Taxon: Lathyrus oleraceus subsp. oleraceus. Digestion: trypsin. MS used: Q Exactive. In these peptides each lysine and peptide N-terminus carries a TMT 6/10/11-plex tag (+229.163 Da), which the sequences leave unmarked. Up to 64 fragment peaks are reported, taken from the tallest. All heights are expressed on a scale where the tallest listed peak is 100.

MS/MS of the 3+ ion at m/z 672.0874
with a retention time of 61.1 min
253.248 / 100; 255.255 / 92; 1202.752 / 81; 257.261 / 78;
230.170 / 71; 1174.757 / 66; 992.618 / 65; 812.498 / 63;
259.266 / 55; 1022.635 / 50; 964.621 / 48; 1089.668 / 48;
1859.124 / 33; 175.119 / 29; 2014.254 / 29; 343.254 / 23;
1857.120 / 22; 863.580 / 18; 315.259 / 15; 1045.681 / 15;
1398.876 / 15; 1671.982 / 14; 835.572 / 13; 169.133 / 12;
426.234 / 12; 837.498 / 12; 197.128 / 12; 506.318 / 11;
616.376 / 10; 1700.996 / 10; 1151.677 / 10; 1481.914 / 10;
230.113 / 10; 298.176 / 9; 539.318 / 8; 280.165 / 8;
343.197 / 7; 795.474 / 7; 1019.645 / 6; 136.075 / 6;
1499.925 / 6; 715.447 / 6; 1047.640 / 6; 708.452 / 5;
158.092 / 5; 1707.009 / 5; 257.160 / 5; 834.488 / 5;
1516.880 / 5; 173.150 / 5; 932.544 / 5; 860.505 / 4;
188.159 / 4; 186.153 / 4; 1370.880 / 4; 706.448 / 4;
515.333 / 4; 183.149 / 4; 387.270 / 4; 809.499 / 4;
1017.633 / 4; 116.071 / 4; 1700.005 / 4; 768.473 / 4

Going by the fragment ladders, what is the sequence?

Given a precursor m/z of 672.0874 and a charge of 3+, the neutral mass equals 2013.240 Da.

y ladder, read from the C-terminal end, beginning with water plus a proton (19.018):
y1 175.119: +156.101 = R
y3 387.270: +212.151 = a gap (could be L/I + V, in either order)
y4 515.333: +128.063 = Q
y5 616.376: +101.043 = T
y6 715.447: +99.071 = V
y7 812.498: +97.051 = P
y9 1022.635: +210.137 = a gap (could be L/I + P, in either order)
y10 1151.677: +129.042 = E
y12 1671.982: +520.305 = a gap (could be K(+229.16) + Y, in either order)
Difference between MH+ and the last y ion: 342.27 = L/I with the terminal +229.16

Reading from the N-terminal end, the b series starts at a proton (1.007):
b1 343.254: +342.247 = L/I with the terminal +229.16
b2 506.318: +163.064 = Y
b3 863.580: +357.262 = K(+229.16)
b4 992.618: +129.038 = E
b5 1089.668: +97.050 = P
b6 1202.752: +113.084 = L/I
b8 1398.876: +196.124 = a gap (could be P + V, in either order)
b9 1499.925: +101.049 = T

What the steps support is LYKEPLPVTQ<gap 212.151>R; they leave the rest open. L is written for L/I.

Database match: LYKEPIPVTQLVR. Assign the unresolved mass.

LV accounts for the 212.151 gap (calc. 212.152).
Total: 2013.239 Da calculated, 2013.240 Da from the precursor.

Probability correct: 99%
Peak annotations: 1202.752 b6; 230.170 cleaved tag; 1174.757 a6; 992.618 b4; 812.498 y7; 1022.635 y9; 964.621 a4; 1089.668 b5; 175.119 y1; 2014.254 precursor; 343.254 b1; 863.580 b3; 315.259 a1; 1398.876 b8; 1671.982 y12; 835.572 a3; 426.234 PVTQ internal; 506.318 b2; 616.376 y5; 1151.677 y10; 1481.914 b9-H2O; 298.176 PVT internal; 539.318 PVTQL internal; 280.165 PVT-H2O internal; 343.197 TQL internal; 795.474 y7-NH3; 136.075 imm. Y; 1499.925 b9; 715.447 y6; 158.092 y1-NH3; 257.160 y2-NH3; 1370.880 a8; 515.333 y4; 387.270 y3